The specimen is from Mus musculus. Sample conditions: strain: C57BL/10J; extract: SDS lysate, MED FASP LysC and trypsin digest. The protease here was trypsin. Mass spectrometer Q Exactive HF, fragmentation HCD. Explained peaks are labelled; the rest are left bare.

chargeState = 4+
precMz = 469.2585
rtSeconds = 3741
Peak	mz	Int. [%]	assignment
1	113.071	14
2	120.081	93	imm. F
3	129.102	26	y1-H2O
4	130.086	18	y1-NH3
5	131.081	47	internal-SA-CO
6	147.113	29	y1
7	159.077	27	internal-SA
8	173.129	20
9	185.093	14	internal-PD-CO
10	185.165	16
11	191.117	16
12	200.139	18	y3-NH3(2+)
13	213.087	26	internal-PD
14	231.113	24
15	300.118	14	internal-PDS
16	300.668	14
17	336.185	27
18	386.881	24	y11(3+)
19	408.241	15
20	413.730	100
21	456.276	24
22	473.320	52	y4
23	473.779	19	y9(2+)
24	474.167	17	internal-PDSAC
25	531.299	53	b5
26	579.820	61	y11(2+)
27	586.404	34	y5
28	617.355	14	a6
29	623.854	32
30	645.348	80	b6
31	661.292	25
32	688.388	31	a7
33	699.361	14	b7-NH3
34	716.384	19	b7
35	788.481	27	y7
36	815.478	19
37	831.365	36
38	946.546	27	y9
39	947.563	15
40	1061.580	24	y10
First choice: GRVFANAPDSACVIGLRK 99%
Mods: none
Elemental formula: C81H136N26O23S
Theoretical neutral mass: 1872.9992 Da
Matched intensity: 67%
Bonds covered: 9 of 17
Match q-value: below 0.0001
From protein: ATP-dependent 6-phosphofructokinase, liver type (Pfkl, P12382)
Location: 697-714
Taxon: Mus musculus
Precursor neutral mass: 1873.005 Da